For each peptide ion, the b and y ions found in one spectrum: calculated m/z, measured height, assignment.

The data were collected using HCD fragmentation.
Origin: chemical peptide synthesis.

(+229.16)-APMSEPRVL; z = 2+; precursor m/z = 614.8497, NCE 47
132.102  300 "y1"
231.170  2300 "y2"
301.207  9502 "b1"
387.271  400 "y3"
398.260  1000 "b2"
484.324  10000 "y4"
499.768  300 "b7^2+"
529.301  2300 "b3"
613.367  100 "y5"
616.333  2500 "b4"
700.399  500 "y6"
745.375  1899 "b5"
831.439  400 "y7"
928.492  1100 "y8"

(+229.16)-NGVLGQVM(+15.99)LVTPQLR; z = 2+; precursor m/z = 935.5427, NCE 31
175.119  6602 "y1"
288.203  1200 "y2"
344.213  3899 "b1"
401.235  3601 "b2"
500.303  10000 "b3"
513.314  7002 "y4"
613.387  6899 "b4"
614.362  5098 "y5"
670.409  2400 "b5"
713.430  2100 "y6"
798.467  4500 "b6"
826.515  1801 "y7"
897.536  4600 "b7"
973.550  1000 "y8"
1044.571  1600 "b8"
1072.618  900 "y9"
1157.655  1000 "b9"
1256.723  900 "b10"
1257.698  2000 "y11"
1357.771  800 "b11"

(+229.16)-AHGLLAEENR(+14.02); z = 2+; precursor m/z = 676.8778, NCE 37
189.135  10000 "y1"
301.207  6001 "b1"
303.178  5098 "y2"
432.220  1600 "y3"
438.266  2600 "b2"
461.271  1300 "b7^2+"
495.288  3101 "b3"
526.778  1200 "y9^2+"
608.372  3000 "b4"
632.300  1400 "y5"
721.456  3101 "b5"
745.384  2300 "y6"
792.493  1200 "b6"
858.468  1400 "y7"
915.489  5098 "y8"
921.536  1000 "b7"
1052.548  3601 "y9"
1164.621  1000 "b9"

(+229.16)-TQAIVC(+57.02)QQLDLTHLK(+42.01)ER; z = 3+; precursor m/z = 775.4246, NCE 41
175.119  2100 "y1"
304.162  500 "y2"
331.218  800 "b1"
362.709  1000 "y5^2+"
413.233  300 "y6^2+"
459.276  2800 "b2"
474.267  1400 "y3"
530.314  10000 "b3"
587.351  2000 "y4"
643.398  8599 "b4"
724.410  1700 "y5"
742.466  4800 "b5"
825.458  1700 "y6"
902.497  1100 "b6"
938.542  1899 "y7"
1030.555  400 "b7"
1053.569  1700 "y8"
1166.653  800 "y9"
1294.711  300 "y10"
1422.770  200 "y11"

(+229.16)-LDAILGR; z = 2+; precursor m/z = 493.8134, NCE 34
175.119  5498 "y1"
232.140  700 "y2"
343.254  1700 "b1"
345.224  600 "y3"
458.281  7798 "b2"
529.346  10000 "y5"
642.402  6499 "b4"
644.373  2300 "y6"
755.486  2800 "b5"
812.508  1700 "b6"

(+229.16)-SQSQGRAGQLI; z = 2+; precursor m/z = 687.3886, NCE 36
132.102  1801 "y1"
245.186  3799 "y2"
317.202  4399 "b1"
437.241  5801 "b6^2+"
445.261  4099 "b2"
501.270  2100 "b8^2+"
532.293  3501 "b3"
565.299  10000 "b9^2+"
621.841  7998 "b10^2+"
660.351  5498 "b4"
714.426  3201 "y7"
717.373  2900 "b5"
842.484  2500 "y8"
929.516  5298 "y9"
1001.533  1000 "b8"
1057.575  5098 "y10"
1129.591  900 "b9"

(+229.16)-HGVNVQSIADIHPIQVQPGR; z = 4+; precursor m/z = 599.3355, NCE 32
175.119  746 "y1"
262.163  895 "b3^2+"
319.185  10000 "b4^2+"
329.193  1194 "y3"
367.229  448 "b1"
368.719  3433 "b5^2+"
424.251  1940 "b2"
432.748  1791 "b6^2+"
447.761  1194 "y8^2+"
476.264  1045 "b7^2+"
516.291  2090 "y9^2+"
523.319  2686 "b3"
533.293  149 "b13^3+"
556.320  895 "y5"
568.325  597 "b9^2+"
572.833  1642 "y10^2+"
625.838  448 "b10^2+"
630.346  1045 "y11^2+"
637.362  5820 "b4"
665.865  3433 "y12^2+"
684.379  1493 "y6"
722.407  1940 "y13^2+"
736.430  3433 "b5"
765.923  5674 "y14^2+"
797.463  597 "y7"
829.952  1642 "y15^2+"
864.489  597 "b6"
879.487  298 "y16^2+"
894.516  9404 "y8"
969.542  298 "b16^2+"
1031.574  1642 "y9"
1033.571  298 "b17^2+"
1259.686  298 "y11"
1330.723  298 "y12"

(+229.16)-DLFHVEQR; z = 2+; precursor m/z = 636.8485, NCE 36
175.119  5000 "y1"
303.178  10000 "y2"
345.197  6001 "b1"
371.708  5801 "b4^2+"
421.242  1200 "b5^2+"
432.220  1200 "y3"
458.281  3201 "b2"
464.754  300 "y7^2+"
485.763  2300 "b6^2+"
531.289  1801 "y4"
549.793  1400 "b7^2+"
605.350  7900 "b3"
668.347  2800 "y5"
742.409  7300 "b4"
815.416  2600 "y6"
841.477  3000 "b5"
928.500  6602 "y7"
970.520  3601 "b6"
1098.578  1400 "b7"

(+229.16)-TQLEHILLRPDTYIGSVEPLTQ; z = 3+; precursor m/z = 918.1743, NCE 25
147.076  588 "y1"
248.124  2059 "y2"
458.261  4119 "y4"
587.304  294 "y5"
667.411  588 "b9^2+"
773.451  294 "b11^2+"
905.507  294 "b13^2+"
962.049  883 "b14^2+"
990.559  294 "b15^2+"
1034.075  588 "b16^2+"
1083.610  1765 "b17^2+"
1147.623  588 "y20^2+"
1148.131  10000 "b18^2+"
1253.199  2059 "b20^2+"
1303.723  588 "b21^2+"

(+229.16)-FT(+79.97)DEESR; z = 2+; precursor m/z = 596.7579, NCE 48
175.119  7900 "y1"
262.151  10000 "y2"
377.239  2000 "b1"
391.194  2200 "y3"
520.236  5000 "y4"
635.263  700 "y5"
673.280  300 "b3"

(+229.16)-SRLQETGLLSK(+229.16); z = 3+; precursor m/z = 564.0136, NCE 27
237.155  700 "b2^2+"
288.700  700 "y3^2+"
376.276  3401 "y1"
422.248  3701 "b5^2+"
463.308  10000 "y2"
472.772  1500 "b6^2+"
501.283  1801 "b7^2+"
557.825  5400 "b8^2+"
576.392  6602 "y3"
614.367  5098 "b9^2+"
657.883  1000 "b10^2+"
687.419  600 "y10^2+"
689.476  700 "y4"
746.497  1300 "y5"
847.545  1100 "y6"
1114.642  800 "b8"

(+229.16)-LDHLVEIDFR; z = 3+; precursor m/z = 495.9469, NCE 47
175.119  1700 "y1"
298.174  1000 "b3^2+"
322.187  5200 "y2"
343.254  1100 "b1"
354.716  100 "b4^2+"
437.214  200 "y3"
458.281  10000 "b2"
550.298  200 "y4"
595.340  2700 "b3"
679.341  500 "y5"
708.424  100 "b4"
778.409  400 "y6"

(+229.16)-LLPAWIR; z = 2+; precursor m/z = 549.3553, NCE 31
175.119  9502 "y1"
288.203  500 "y2"
343.254  6099 "b1"
456.338  8101 "b2"
624.428  8301 "b4"
642.372  7798 "y5"
755.456  6201 "y6"
810.508  10000 "b5"
923.592  4500 "b6"

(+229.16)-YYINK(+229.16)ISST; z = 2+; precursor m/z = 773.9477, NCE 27
393.234  3799 "b1"
556.297  2600 "b2"
570.845  4600 "b5^2+"
627.387  10000 "b6^2+"
669.381  2200 "b3"
670.903  6802 "b7^2+"
714.419  7100 "b8^2+"
764.472  1400 "y5"
783.424  1000 "b4"
878.514  2600 "y6"
991.599  2000 "y7"
1154.662  3799 "y8"